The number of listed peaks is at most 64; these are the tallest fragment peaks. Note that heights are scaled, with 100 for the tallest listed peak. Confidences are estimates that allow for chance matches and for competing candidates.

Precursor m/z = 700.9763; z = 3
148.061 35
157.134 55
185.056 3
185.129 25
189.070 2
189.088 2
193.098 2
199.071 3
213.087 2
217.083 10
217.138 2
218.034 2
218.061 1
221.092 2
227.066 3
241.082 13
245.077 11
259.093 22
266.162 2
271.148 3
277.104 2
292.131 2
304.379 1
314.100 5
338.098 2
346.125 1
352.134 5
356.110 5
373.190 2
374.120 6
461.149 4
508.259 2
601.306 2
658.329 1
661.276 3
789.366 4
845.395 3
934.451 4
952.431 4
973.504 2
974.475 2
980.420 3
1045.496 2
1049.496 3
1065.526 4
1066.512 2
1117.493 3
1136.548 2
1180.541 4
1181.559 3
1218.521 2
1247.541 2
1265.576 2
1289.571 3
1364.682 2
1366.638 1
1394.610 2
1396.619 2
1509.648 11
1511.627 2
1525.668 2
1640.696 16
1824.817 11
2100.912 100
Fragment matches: 148.061 y1, 157.134 a2, 185.129 b2, 259.093 y2-H2O, 277.104 y2, 292.131 int GYA, 346.125 int SEE, 352.134 int MGY, 373.190 b4, 374.120 y3-H2O, 461.149 int DSEE, 845.395 b8, 973.504 b9, 1136.548 b10, 1364.682 b12, 1824.817 b16, 2100.912 parent
Interpretation: ALMGYATHKYLDSEEDEE, probable
Modifications: none
Precursor error: +3.7 ppm
Share of listed intensity explained: 63%
Backbone bonds with an ion: 8 of 17
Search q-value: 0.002
Order taken from the database: A1-L2, M3-G4, Y5-H8, L11-D12, S13-D16

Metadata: Sample origin: Homo sapiens. Sample conditions: extract: MHC class I immunoprecipitated peptides. Protease: none. Analysis was carried out on orbitrap.